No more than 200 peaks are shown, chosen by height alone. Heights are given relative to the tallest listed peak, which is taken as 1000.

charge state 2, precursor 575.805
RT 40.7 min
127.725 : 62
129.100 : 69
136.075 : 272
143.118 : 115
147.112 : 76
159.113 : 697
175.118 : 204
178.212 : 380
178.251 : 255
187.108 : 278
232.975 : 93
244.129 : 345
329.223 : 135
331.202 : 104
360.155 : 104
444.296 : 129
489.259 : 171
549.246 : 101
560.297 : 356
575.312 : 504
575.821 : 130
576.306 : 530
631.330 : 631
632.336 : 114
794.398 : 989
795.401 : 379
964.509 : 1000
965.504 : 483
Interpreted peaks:
imm Y 136.075
a_2 159.113
y_1 175.118
b_2 187.108
b_3 244.129
y_4 489.259
y_5 560.297
y_6 631.330
y_6 M+1 632.336
y_7 794.398
y_7 M+1 795.401
y_9 964.509
y_9 M+1 965.504
Putative peptide: SVGLYAAWAGR, firm
Molecular formula: C53H79N15O14; Theoretical neutral mass: 1149.5931 Da; Bonds covered: 7 of 10; Precursor neutral mass: 1149.595 Da; Order taken from the database: S1-V2, W8-G10

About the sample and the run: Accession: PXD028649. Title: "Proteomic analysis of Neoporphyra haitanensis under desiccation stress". The sample analysed here came from Pyropia haitanensis. Sample details: material: thalli; treatment: desiccation to 5% relative water content. The enzyme used for digestion was trypsin. Which instrument and fragmentation? Orbitrap Fusion Lumos and HCD.